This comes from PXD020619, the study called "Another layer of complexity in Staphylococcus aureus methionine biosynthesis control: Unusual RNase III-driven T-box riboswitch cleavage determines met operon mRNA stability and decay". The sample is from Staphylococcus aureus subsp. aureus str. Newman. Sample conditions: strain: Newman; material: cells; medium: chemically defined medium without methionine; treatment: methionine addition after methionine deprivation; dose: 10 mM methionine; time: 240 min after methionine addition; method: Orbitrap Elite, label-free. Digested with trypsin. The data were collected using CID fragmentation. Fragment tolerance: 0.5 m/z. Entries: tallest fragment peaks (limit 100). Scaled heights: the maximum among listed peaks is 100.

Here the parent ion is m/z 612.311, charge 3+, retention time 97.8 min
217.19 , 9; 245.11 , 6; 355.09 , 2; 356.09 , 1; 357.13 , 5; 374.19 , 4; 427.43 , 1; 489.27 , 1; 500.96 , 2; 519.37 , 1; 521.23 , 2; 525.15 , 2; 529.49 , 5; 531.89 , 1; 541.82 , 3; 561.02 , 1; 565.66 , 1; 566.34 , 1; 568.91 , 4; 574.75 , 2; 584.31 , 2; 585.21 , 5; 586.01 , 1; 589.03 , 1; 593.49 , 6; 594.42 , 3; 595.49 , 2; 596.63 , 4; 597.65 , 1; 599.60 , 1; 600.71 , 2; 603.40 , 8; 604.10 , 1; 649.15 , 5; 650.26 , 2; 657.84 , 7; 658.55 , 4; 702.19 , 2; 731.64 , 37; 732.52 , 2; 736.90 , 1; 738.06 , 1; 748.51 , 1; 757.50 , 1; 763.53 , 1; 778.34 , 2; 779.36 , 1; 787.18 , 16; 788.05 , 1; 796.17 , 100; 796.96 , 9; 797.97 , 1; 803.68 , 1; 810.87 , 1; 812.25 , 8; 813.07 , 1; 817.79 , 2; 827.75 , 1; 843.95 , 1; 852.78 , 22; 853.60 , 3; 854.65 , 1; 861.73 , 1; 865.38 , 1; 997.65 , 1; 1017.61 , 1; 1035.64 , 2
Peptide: MLEFEQGFNH[Carbamidomethyl]LATLK
Reliability: weak, 60%
Precursor neutral mass: 1833.911 Da
Matched peaks:
- 217.19: a2
- 245.11: b2
- 374.19: b3
- 529.49: y9 2+
- 568.91: y14 3+
- 593.49: y10 2+
- 657.84: y11 2+
- 702.19: b11 2+
- 731.64: y12 2+
- 787.18: y13-H2O 2+
- 796.17: y13 2+
- 852.78: y14 2+